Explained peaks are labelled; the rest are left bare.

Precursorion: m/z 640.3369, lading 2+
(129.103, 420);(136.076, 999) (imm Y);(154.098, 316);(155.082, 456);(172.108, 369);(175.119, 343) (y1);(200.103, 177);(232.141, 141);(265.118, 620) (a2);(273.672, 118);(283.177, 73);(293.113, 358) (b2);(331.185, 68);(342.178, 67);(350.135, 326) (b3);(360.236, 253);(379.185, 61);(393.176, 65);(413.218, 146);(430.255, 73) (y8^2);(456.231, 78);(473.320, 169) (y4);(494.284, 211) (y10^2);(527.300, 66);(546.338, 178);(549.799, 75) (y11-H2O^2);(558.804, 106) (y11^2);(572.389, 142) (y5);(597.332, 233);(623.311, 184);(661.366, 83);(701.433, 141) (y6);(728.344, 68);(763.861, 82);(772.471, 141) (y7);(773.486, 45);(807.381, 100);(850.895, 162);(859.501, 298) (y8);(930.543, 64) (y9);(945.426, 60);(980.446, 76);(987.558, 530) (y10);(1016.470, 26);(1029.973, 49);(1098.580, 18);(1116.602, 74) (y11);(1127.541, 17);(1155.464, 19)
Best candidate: YEGASAEVGKLR
Reliability: 0.99
Chemical formula: C55H90N16O19; Error: +1.9 ppm; Bond coverage: 9 of 11; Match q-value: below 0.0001; Precursor neutral mass: 1278.659 Da; Order not fixed by the main ion series: G9-L11

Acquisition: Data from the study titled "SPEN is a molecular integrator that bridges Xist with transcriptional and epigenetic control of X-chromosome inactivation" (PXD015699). Sampled organism(s): Mus musculus. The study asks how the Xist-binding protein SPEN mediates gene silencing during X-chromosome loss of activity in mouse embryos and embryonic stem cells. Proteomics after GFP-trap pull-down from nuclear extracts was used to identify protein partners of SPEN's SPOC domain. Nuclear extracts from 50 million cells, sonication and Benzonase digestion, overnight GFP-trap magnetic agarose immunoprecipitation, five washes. For digestion, trypsin was used. For these measurements the instrument was Q Exactive HF-X and fragmentation was done by HCD.